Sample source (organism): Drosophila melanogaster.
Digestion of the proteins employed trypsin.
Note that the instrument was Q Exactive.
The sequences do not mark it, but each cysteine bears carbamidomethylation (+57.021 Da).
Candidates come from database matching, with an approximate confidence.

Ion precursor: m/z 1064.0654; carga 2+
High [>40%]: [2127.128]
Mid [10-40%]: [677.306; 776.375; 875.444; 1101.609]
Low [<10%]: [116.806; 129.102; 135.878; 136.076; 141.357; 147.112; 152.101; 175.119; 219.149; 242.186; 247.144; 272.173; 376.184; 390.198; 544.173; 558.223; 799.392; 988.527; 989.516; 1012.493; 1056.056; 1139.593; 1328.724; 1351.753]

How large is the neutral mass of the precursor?
Take the m/z, subtract 1.00728, multiply what remains by 2, and you get 2126.116 Da.

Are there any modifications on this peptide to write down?
The answer is no.

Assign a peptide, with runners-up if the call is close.
IKNQEADNLIIVVGTENEK [firm, 99%]

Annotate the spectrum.
ion	m/z
y1	147.112
y3	390.198
y6	677.306
y7	776.375
y8	875.444
y9	988.527
y10	1101.609
y12	1328.724
b2	242.186
b7	799.392
b10	1139.593
b12	1351.753
y1-H2O	129.102
p	2127.128

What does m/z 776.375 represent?
For m/z 776.375, the assignment is y7: the last 7 residues (VGTENEK), charge 1+.

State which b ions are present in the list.
b2, b7, b10 and b12.

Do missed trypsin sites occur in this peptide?
Missed sites: 1, after K2.